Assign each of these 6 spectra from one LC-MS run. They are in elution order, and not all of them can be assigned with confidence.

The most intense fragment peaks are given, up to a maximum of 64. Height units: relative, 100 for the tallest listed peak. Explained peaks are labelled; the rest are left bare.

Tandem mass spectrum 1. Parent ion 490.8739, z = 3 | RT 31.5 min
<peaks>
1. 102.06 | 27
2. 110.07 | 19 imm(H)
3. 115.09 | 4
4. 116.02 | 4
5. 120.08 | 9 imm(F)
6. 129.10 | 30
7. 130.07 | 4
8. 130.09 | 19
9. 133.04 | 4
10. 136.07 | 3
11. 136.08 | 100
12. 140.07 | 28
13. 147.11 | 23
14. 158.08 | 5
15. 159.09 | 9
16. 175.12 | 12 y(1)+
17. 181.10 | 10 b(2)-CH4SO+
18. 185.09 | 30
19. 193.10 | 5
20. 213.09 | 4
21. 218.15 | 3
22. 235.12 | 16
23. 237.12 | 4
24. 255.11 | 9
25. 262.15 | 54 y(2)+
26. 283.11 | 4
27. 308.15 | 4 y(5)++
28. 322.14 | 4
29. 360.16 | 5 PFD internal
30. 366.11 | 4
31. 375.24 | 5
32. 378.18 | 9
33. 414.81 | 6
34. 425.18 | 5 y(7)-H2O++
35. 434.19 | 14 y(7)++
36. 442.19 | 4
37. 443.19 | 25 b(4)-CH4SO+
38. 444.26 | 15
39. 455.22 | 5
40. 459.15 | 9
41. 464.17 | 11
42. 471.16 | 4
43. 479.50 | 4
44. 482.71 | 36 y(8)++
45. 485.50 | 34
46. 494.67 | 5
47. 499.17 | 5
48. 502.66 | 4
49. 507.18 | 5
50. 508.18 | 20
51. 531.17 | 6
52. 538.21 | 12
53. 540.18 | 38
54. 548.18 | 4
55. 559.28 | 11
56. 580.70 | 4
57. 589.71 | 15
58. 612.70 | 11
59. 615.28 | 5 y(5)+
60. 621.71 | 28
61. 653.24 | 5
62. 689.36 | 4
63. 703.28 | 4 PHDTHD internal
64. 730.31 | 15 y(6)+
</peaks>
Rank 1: M[+15.9949]PFDPHDTHDSR (confidence 99%)
Theoretical neutral mass: 1469.5994 Da
Matched intensity: 26%
Bond coverage: 6 of 11
Stretches of unproven order: M1-D4, T8-D10

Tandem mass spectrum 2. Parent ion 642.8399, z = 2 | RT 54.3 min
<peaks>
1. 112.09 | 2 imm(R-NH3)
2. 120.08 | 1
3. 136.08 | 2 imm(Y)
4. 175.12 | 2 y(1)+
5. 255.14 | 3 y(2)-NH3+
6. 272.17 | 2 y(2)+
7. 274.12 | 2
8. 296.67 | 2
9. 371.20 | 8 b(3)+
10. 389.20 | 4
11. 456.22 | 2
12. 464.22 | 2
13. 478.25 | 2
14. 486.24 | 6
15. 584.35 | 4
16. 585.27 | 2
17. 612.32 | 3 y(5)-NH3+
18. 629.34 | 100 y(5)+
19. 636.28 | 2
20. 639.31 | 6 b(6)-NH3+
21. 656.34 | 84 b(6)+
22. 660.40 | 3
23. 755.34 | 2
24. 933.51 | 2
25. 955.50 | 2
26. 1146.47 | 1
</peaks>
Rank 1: RVDAVDPPYPR (confidence 90%)
Theoretical neutral mass: 1283.6622 Da
Matched intensity: 85%
Bond coverage: 4 of 10
Stretches of unproven order: R1-D3, A4-D6, P7-Y9

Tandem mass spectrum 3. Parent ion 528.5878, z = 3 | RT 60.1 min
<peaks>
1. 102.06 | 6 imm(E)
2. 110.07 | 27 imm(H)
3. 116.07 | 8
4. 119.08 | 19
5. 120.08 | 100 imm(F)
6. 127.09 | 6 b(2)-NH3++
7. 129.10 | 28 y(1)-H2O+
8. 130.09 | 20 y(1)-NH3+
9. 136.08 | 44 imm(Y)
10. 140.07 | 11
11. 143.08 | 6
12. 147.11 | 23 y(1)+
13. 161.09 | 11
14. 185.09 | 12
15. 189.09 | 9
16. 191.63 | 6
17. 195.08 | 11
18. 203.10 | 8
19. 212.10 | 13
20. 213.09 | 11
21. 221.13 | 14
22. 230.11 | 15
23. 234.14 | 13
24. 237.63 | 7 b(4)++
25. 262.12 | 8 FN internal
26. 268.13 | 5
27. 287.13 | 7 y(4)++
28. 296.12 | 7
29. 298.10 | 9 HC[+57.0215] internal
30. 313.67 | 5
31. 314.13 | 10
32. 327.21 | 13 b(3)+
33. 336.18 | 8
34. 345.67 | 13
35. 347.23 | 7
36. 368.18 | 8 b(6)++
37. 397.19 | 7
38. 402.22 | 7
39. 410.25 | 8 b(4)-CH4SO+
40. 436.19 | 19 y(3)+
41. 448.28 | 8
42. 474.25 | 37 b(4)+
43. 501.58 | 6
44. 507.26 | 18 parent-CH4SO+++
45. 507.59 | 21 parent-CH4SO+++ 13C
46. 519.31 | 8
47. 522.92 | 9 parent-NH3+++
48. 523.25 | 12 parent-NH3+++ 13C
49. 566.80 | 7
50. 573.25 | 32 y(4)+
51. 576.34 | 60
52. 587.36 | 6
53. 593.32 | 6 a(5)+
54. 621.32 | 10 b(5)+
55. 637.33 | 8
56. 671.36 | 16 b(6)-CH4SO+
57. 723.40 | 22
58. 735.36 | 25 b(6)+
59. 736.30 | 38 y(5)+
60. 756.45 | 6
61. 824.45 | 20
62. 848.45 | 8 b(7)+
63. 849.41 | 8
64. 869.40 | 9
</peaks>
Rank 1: RLGM[+15.9949]FNIYHC[+57.0215]EK (confidence 99%)
Theoretical neutral mass: 1582.7385 Da
Matched intensity: 58%
Bond coverage: 8 of 11
Stretches of unproven order: R1-G3, C10-E11

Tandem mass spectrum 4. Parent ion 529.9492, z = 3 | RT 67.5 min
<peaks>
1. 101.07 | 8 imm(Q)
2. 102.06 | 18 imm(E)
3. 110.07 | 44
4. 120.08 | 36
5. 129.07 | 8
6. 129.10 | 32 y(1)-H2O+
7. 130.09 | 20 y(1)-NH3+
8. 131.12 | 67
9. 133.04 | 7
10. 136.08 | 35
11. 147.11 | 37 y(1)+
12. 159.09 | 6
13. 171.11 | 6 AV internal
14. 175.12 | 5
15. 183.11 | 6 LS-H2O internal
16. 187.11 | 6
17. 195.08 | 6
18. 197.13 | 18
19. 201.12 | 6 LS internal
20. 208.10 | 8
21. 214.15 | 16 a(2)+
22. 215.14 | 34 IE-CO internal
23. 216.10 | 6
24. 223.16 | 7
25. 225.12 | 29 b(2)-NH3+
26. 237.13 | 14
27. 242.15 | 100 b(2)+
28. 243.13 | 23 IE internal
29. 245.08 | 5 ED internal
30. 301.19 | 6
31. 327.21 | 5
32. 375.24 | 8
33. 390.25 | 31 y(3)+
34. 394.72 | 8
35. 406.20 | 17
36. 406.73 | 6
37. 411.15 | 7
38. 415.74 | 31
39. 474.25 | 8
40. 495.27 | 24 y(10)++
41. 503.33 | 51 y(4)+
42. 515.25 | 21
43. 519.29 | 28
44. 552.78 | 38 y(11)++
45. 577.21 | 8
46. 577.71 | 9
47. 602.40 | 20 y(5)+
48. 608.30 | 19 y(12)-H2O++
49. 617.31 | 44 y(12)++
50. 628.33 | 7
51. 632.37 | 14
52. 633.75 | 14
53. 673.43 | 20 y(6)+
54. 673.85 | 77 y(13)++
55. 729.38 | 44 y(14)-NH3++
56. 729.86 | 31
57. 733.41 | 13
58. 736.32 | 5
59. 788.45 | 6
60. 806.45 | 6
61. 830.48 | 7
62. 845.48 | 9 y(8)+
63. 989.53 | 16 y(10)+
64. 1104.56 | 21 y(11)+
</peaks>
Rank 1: IQIEDGSGDAVLSRK (confidence 99%)
Theoretical neutral mass: 1586.8264 Da
Matched intensity: 58%
Bond coverage: 10 of 14
Stretches of unproven order: I1-Q2, G6-S7, G8-D9, S13-R14
Probable second peptide in the scan: DDPTLLSSGR/2 at m/z 530.77, with y(1)+ 175.12, y(4)+ 406.20, y(5)+ 519.29, y(6)+ 632.37, y(8)+ 830.48

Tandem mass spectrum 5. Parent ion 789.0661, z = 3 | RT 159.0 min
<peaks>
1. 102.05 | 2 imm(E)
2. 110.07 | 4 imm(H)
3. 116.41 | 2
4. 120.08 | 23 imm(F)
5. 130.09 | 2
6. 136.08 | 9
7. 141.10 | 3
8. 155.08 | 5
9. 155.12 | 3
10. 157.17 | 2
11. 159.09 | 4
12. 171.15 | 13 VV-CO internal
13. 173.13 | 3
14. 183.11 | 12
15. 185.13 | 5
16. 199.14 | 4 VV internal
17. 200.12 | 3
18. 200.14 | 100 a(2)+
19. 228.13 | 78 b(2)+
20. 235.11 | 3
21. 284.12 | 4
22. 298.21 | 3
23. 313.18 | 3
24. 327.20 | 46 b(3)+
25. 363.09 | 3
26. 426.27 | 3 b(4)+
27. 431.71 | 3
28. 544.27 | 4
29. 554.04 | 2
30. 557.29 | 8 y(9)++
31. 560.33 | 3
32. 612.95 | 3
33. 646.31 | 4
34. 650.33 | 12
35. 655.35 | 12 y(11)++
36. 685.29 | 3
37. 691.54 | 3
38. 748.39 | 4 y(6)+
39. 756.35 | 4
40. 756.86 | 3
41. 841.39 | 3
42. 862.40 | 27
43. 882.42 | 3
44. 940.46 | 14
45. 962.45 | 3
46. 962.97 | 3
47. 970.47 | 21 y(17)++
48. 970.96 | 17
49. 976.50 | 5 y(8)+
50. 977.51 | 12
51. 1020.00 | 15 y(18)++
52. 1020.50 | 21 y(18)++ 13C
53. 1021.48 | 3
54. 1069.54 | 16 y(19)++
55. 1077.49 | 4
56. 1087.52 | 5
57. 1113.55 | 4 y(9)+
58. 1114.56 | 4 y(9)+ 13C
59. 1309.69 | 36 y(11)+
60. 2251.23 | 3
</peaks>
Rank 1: NIVVGC[+57.0215]ENGLPVHLDESIFRP (confidence 90%)
Theoretical neutral mass: 2364.1896 Da
Matched intensity: 67%
Bond coverage: 7 of 20
Stretches of unproven order: N1-I2, G5-L10, P11-V12, L14-D15, E16-P21

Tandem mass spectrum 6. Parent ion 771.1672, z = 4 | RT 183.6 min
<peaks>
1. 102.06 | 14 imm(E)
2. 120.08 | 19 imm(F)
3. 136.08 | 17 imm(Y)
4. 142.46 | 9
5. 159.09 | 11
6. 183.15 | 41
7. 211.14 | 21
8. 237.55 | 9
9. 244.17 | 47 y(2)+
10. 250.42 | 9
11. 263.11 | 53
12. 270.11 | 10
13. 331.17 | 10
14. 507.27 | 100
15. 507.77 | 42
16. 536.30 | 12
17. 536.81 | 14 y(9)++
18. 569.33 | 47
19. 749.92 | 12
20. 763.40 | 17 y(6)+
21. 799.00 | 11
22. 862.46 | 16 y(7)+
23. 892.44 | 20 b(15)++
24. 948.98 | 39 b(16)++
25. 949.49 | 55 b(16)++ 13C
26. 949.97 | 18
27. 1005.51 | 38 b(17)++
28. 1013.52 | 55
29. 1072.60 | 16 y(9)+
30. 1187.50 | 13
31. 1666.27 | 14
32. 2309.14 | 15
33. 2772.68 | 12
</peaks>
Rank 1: FRVVSLDENFHPVNELIPLVYIQDPK (confidence 60%); alternatively another sequence or form (confidence 40%)

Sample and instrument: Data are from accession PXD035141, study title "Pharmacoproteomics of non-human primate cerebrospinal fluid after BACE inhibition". The sample analysed here came from Macaca mulatta. Sample details: material: cerebrospinal fluid. For digestion, trypsin was used. The instrument in this experiment was Q Exactive; ions were fragmented by HCD.